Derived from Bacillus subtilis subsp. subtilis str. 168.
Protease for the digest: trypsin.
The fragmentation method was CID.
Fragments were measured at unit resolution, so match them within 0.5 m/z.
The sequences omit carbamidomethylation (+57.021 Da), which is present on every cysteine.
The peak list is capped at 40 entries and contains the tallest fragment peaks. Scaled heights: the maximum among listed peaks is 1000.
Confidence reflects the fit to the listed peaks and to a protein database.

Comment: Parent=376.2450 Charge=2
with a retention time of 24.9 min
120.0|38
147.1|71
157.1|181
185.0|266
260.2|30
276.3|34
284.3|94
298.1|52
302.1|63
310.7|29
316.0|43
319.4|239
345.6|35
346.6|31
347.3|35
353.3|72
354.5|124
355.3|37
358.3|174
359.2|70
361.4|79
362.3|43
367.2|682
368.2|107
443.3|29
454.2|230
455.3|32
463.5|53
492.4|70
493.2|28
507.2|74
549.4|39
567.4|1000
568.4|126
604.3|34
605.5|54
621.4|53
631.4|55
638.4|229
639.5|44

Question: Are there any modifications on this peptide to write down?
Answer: No reportable modification.

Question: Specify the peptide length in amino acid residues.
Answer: Residue count: 7.

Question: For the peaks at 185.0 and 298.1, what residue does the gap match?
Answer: The two peaks differ by 113.1; this matches leucine or isoleucine (L/I), residue mass 113.1.

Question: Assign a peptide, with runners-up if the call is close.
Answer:
1. LALGHIK - 0.98

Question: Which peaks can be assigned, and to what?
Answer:
ion	m/z
y1+	147.1
a2+	157.1
b2+	185.0
y2+	260.2
y5++	284.3
b3+	298.1
precursor-H2O++	367.2
y4+	454.2
y4+ M+1	455.3
b5+	492.4
b5+ M+1	493.2
y5+	567.4
y5+ M+1	568.4
b6+	605.5
y6-NH3+	621.4
y6+	638.4
y6+ M+1	639.5

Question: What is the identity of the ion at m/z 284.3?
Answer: m/z 284.3 = y5++; the last 5 residues (LGHIK), charge 2+.

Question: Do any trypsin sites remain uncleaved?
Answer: Missed sites: 0.

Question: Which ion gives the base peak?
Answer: m/z 567.4 is y5+: the last 5 residues (LGHIK), charge 1+.

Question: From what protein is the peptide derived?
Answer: Aspartokinase 1 (dapG, Q04795), residues 21 to 27.